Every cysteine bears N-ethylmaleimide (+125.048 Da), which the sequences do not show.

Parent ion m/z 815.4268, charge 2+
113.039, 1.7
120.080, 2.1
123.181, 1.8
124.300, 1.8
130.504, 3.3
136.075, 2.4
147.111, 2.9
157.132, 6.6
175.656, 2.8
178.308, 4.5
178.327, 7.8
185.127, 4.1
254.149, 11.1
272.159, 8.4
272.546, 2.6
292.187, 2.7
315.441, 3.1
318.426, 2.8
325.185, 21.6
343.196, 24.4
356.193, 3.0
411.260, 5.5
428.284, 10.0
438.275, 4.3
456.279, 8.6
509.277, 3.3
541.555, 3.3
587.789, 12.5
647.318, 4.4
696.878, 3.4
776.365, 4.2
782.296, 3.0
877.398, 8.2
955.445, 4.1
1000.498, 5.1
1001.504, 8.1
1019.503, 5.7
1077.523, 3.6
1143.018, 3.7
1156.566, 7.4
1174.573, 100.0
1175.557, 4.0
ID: ALSALPSLTESGFSLH
Confidence in the match: confident
Molecular formula: C73H116N18O24; Precursor error: -1.2 ppm; Bond coverage: 9 of 15; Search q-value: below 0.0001; Peptide ends: one end was not made by the enzyme; Residues the ladder does not order: A1-L2, S7-L8, S11-F13, S14-H16
Fragment assignments: imm F 120.08 | a2 157.13 | b2 185.13 | b3-H2O 254.15 | b3 272.16 | b4-H2O 325.19 | b4 343.20 | y3 356.19 | int. LPSL 411.26 | a5 428.28 | b5-H2O 438.28 | b5 456.28 | y11(2+) 587.79 | y6 647.32 | y7 776.37 | y8 877.40 | y10 1077.52 | y11-H2O 1156.57 | y11 1174.57

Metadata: The study covers Yarrowia lipolytica and Rhodotorula toruloides. The sample: strain: IFO0880; material: cells; method: label-free data-dependent acquisition, Orbitrap Fusion Lumos. The digest was prepared with trypsin. MS2 fragmentation method: HCD.